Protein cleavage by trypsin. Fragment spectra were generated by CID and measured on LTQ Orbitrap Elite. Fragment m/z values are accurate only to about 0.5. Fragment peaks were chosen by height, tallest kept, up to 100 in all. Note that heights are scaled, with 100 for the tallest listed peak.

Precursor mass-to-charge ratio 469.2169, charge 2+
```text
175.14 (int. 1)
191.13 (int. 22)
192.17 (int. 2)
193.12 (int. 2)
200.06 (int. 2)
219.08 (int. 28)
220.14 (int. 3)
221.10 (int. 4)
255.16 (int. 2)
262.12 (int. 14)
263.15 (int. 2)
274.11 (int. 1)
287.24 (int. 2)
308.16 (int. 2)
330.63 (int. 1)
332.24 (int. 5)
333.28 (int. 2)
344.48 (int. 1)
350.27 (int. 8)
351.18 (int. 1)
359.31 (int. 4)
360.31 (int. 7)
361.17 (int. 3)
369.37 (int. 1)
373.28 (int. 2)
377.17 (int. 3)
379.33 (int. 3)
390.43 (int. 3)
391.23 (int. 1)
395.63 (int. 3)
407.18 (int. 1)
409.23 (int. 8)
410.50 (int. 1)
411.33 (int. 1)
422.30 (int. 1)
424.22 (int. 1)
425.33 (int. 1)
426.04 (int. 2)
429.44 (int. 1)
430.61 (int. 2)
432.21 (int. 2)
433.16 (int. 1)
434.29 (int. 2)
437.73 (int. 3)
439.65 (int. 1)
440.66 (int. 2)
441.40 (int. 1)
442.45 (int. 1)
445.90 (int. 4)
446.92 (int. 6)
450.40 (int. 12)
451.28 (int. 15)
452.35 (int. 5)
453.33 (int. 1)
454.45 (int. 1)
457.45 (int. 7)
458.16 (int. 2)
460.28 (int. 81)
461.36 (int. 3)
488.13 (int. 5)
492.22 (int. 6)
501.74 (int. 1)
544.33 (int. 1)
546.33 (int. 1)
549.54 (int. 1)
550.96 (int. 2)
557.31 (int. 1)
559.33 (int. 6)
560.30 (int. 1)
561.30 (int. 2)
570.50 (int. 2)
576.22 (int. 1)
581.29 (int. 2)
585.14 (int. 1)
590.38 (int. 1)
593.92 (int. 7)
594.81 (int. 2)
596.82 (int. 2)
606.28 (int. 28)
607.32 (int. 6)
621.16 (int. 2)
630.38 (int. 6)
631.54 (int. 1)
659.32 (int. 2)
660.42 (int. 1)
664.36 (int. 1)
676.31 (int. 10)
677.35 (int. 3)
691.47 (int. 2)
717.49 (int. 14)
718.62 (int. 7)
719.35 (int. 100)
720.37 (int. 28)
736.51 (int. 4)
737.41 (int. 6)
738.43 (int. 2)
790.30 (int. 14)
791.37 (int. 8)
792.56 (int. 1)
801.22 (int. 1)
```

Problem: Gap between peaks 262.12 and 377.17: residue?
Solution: The residue mass of aspartate (D) is 115.03, which matches the gap of 115.05.

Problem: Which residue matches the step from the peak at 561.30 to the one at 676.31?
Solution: The gap comes to 115.01. The residue that fits is aspartate (D), residue mass 115.03.

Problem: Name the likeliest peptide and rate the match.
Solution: FALNDDDK (0.99)

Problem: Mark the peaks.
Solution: 191.13: a2, 219.08: b2, 262.12: y2, 332.24: b3, 377.17: y3, 460.28: precursor-H2O^2, 492.22: y4, 561.30: b5, 606.28: y5, 607.32: y5 M+1, 676.31: b6, 677.35: b6 M+1, 719.35: y6, 720.37: y6 M+1, 790.30: y7, 791.37: b7, 792.56: b7 M+1

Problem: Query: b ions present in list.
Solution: b2, b3, b5, b6 and b7.

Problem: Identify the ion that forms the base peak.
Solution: The identity of the m/z 719.35 peak is y6: the last 6 residues (LNDDDK), charge 1+.